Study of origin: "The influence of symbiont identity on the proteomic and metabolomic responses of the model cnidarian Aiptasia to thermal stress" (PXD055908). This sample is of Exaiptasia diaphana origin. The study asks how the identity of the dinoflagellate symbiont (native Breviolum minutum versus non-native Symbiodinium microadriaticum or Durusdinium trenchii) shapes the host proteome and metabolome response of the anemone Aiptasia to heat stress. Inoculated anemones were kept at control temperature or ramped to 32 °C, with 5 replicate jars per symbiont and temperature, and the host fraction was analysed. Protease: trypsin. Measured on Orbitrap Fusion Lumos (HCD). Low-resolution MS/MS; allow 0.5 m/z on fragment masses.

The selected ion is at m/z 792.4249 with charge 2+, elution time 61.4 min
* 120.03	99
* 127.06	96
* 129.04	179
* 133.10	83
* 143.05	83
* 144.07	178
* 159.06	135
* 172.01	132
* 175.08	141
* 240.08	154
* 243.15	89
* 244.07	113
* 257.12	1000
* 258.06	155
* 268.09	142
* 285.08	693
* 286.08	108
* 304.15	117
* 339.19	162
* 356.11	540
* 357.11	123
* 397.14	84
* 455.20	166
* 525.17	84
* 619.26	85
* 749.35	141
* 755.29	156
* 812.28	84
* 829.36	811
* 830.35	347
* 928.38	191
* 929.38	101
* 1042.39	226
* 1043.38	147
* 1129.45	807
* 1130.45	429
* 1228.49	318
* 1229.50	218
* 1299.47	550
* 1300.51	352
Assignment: (cam)-NIAVSNVPLSVEER (medium)
Peak annotations: 257.12 a2, 829.36 y7, 1129.45 y10, 285.08 b2, 1299.47 y12, 356.11 b3, 1130.45 y10 isotope, 1300.51 y12 isotope, 830.35 y7 isotope, 1228.49 y11, 1042.39 y9, 1229.50 y11 isotope, 928.38 y8, 144.07 a1, 455.20 b4, 339.19 b3-NH3, 755.29 b7, 1043.38 y9 isotope, 268.09 b2-NH3, 175.08 y1, 172.01 b1, 357.11 b3 isotope, 304.15 y2, 929.38 y8 isotope, 619.26 y5, 812.28 y7-NH3, 525.17 b5-NH3